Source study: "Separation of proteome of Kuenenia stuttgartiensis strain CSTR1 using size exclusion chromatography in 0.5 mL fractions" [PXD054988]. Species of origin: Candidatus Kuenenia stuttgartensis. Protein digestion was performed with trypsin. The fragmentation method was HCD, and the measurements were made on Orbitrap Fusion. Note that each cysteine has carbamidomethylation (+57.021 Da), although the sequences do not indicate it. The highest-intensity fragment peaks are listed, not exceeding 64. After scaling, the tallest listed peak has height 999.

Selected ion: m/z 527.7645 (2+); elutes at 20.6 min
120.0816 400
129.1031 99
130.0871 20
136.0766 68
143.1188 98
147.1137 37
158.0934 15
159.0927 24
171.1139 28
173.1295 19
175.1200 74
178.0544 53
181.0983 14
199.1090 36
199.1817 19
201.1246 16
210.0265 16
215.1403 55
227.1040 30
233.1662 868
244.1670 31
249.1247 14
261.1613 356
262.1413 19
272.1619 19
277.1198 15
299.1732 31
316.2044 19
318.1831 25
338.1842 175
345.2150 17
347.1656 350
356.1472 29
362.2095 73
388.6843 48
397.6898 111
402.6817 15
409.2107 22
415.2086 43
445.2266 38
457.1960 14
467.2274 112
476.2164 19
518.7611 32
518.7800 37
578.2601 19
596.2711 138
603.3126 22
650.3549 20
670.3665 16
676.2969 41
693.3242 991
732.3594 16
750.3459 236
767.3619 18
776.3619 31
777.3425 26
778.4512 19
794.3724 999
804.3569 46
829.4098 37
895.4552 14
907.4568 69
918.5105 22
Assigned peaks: 794.37 is y6, 693.32 is y5, 233.17 is a2, 120.08 is immonium F, 261.16 is b2, 347.17 is y5^2, 338.18 is y2, 596.27 is y4, 467.23 is y3, 397.69 is y6^2, 175.12 is y1, 362.21 is b3, 907.46 is y7, 136.08 is immonium Y, 215.14 is int. IT, 388.68 is y6-18^2, 676.30 is y5-17, 445.23 is y7-18^2, 199.11 is int. TP, 518.76 is parent-18^2, 776.36 is y6-18, 227.10 is int. PE, 356.15 is int. PEE, 171.11 is int. TP-28, 777.34 is y6-17, 578.26 is y4-18, 158.09 is y1-17, 181.10 is int. TP-18, 457.20 is int. TPEE
Possible sequences: {"FITPEEYR": "firm"}
Modified residues: none
Chemical formula: C49H71N11O15
Precursor mass error: +1.3 ppm
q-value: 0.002
Taxon: Kuenenia stuttgartiensis
Peptide ends: one end was not made by the enzyme